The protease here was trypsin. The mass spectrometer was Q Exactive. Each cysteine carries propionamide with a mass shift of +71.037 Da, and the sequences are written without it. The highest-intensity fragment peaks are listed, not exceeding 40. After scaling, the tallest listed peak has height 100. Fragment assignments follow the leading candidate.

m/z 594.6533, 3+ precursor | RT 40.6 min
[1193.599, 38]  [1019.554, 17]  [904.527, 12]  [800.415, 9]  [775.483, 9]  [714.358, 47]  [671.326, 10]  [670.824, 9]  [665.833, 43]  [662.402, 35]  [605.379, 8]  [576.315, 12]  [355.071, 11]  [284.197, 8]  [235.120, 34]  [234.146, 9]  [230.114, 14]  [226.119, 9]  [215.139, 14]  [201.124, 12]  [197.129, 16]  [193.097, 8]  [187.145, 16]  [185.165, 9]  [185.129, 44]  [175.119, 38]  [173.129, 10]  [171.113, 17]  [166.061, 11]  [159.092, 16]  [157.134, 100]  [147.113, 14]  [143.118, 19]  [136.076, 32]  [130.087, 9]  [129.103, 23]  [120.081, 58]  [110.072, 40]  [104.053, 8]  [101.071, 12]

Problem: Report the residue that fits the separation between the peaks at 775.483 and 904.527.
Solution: A difference of 129.044 is observed; it matches glutamate (E), residue mass 129.043.

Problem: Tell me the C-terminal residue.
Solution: It is arginine (R).

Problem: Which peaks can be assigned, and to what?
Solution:
m/z 110.072: Imm-H
m/z 120.081: Imm-F
m/z 143.118: internal-VA-CO
m/z 157.134: a2
m/z 171.113: internal-VA
m/z 175.119: y1
m/z 185.129: b2
m/z 235.120: internal-PH
m/z 284.197: b3
m/z 605.379: y5
m/z 662.402: y6
m/z 665.833: y11(2+)
m/z 714.358: y12(2+)
m/z 775.483: y7
m/z 904.527: y8
m/z 1019.554: y9
m/z 1193.599: y10

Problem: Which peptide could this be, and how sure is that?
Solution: {"AIVAPHCDELGGFIIR": 0.99}

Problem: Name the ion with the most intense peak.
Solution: The m/z 157.134 peak is a2, meaning the first 2 residues (AI), charge 1+, minus CO.

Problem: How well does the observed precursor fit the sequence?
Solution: We calculate m/z 594.6504, so the error is +4.8 ppm.

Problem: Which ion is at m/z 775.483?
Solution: m/z 775.483 is y7: the last 7 residues (LGGFIIR), charge 1+.

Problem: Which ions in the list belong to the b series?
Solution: b2 and b3.